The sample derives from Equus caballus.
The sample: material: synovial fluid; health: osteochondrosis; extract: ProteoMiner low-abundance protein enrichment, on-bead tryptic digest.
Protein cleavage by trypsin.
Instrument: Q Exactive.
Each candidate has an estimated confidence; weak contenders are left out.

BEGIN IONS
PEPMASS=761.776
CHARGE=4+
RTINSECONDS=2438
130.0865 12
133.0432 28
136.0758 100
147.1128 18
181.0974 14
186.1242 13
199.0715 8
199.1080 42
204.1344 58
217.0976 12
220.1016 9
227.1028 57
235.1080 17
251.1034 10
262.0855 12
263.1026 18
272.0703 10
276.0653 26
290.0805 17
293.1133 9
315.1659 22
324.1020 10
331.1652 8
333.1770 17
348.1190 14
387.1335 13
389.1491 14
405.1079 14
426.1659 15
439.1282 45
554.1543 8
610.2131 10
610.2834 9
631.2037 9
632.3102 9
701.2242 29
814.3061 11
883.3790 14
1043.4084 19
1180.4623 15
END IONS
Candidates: {"FDYC(cam)DIPEC(cam)EDEC(cam)MHC(cam)SGENYEGK": "90%"}
Modified residues: carbamidomethylation on C4, carbamidomethylation on C9, carbamidomethylation on C13 and carbamidomethylation on C16; Formula: C123H174N32O49S5; Calculated mass: 3043.0711 Da; Explained intensity: 88%; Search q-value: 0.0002; Observed mass: 3043.075 Da
Fragment ions:
147.1128	y1
204.1344	y2
333.1770	y3
610.2834	y5
883.3790	y8
1043.4084	y9
1180.4623	y10
263.1026	b2
426.1659	b3
701.2242	b5
814.3061	b6
130.0865	y1-NH3
186.1242	y2-H2O
315.1659	y3-H2O
235.1080	a2
199.1080	int(PE-CO)
227.1028	int(PE)
262.0855	int(EC(cam)-CO)
272.0703	int(EC(cam)-H2O)
276.0653	int(C(cam)D)
290.0805	int(EC(cam))
293.1133	int(YE)
324.1020	int(YC(cam))
387.1335	int(PEC(cam))
389.1491	int(C(cam)DI)
405.1079	int(C(cam)ED)
439.1282	int(DYC(cam))
554.1543	int(DYC(cam)D)
631.2037	int(PEC(cam)ED)
133.0432	C(cam) immonium
136.0758	Y immonium